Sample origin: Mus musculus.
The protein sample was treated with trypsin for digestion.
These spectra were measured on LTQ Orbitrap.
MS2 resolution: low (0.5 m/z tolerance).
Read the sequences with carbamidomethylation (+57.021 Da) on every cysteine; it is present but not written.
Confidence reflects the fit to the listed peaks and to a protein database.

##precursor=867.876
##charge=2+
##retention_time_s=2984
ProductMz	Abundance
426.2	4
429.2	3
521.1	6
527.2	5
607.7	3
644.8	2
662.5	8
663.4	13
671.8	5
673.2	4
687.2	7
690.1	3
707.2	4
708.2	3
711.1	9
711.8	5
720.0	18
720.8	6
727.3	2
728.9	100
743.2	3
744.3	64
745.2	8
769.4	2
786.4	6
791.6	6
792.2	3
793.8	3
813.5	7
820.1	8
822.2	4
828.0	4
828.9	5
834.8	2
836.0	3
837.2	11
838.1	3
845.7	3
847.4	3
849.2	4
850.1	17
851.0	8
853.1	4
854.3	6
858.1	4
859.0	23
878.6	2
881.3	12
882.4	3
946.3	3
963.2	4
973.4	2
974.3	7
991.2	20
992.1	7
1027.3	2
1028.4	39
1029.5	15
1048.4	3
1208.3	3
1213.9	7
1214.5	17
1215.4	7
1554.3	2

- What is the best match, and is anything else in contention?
  YDNQWFHGCTSTGR(+6.02)
Probability: 99%

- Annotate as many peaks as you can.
  m/z 728.9: y12 2+
m/z 744.3: y7
m/z 1028.4: y9
m/z 859.0: prec-H2O 2+
m/z 991.2: b7
m/z 720.0: y12-H2O 2+
m/z 1214.5: y10
m/z 1029.5: y9 iso1
m/z 881.3: y8
m/z 837.2: b6-NH3
m/z 745.2: y7 iso1
m/z 1215.4: y10 iso1
m/z 974.3: b7-NH3
m/z 687.2: y6
m/z 992.1: b7 iso1
m/z 786.4: y13 2+
m/z 521.1: b4
m/z 854.3: b6
m/z 527.2: y5
m/z 671.8: y11 2+
m/z 707.2: b5
m/z 426.2: y4
m/z 1208.3: b9
m/z 607.7: y10 2+
m/z 690.1: b5-NH3
m/z 1048.4: b8
m/z 882.4: y8 iso1
m/z 838.1: b6-NH3 iso1
m/z 727.3: y7-NH3
m/z 973.4: b7-H2O

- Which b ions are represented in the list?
  b4, b5, b6, b7, b8 and b9.